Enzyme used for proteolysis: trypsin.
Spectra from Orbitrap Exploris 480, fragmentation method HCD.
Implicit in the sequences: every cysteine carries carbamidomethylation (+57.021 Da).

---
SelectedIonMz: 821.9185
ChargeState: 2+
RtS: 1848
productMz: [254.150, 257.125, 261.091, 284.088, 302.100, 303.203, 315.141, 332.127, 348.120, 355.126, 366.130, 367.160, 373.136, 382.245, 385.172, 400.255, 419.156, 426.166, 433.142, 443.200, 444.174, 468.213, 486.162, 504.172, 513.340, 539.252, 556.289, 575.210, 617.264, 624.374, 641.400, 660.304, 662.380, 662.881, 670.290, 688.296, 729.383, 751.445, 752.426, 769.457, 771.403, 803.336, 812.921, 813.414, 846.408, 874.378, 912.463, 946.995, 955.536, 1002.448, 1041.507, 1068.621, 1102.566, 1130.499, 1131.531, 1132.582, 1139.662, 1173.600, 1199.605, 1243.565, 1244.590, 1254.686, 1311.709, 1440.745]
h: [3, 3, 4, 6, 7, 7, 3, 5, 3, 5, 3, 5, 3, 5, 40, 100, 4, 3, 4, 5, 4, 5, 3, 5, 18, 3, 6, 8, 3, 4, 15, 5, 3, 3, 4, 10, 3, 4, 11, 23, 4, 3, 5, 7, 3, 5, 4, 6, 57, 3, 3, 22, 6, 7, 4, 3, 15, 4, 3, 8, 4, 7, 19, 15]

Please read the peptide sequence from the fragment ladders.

For precursor m/z 821.9185 and charge 2+: neutral mass 1641.822 Da.

y fragments, read from the C-terminus, starting with one water and one proton (19.018):
y 303.203: +284.185 = a mass that would fit K + R
y 400.255: +97.052 = P
y 513.340: +113.085 = L/I
y 641.400: +128.060 = Q
y 769.457: +128.057 = Q
y 955.536: +186.079 = W
y 1068.621: +113.085 = L/I
y 1139.662: +71.041 = A
y 1254.686: +115.024 = D
y 1311.709: +57.023 = G
y 1440.745: +129.036 = E
MH+ minus the last y ion: 202.08 = a mass that would fit A + M, or T + T

Stepping through the b ions from the N-terminus, beginning from a proton (1.007):
b 332.127: +331.120 = a stretch of undetermined residues
b 504.172: +172.045 = a mass that would fit D + G
b 575.210: +71.038 = A
b 688.296: +113.086 = L/I
b 874.378: +186.082 = W
b 1002.448: +128.070 = Q
b 1130.499: +128.051 = Q
b 1243.565: +113.066 = L/I

Reading, N- to C-terminus: [202.08]EGDALWQQLP[284.185] (unresolved stretches are given as masses). Leu and Ile weigh the same, so both are written L.

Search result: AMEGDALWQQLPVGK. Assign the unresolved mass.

Gap 202.08 -> AM (202.078)
Gap 284.185 -> VGK (284.185)
Whole peptide: calculated 1641.818 Da, measured 1641.822.

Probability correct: 0.99
Fragment matches: 254.150 is internal-PVG, 257.125 is internal-QQ, 261.091 is internal-ME, 284.088 is internal-EGD-H2O, 302.100 is internal-EGD, 303.203 is y3, 332.127 is b3, 373.136 is internal-EGDA, 382.245 is y4-H2O, 400.255 is y4, 433.142 is internal-MEGD, 486.162 is b5-H2O, 504.172 is b5, 513.340 is y5, 556.289 is internal-LWQQ, 575.210 is b6, 624.374 is y6-NH3, 641.400 is y6, 660.304 is a7, 670.290 is b7-H2O, 688.296 is b7, 752.426 is y7-NH3, 769.457 is y7, 812.921 is prec-H2O++, 874.378 is b8, 955.536 is y8, 1002.448 is b9, 1068.621 is y9, 1130.499 is b10, 1139.662 is y10, 1243.565 is b11, 1254.686 is y11, 1311.709 is y12, 1440.745 is y13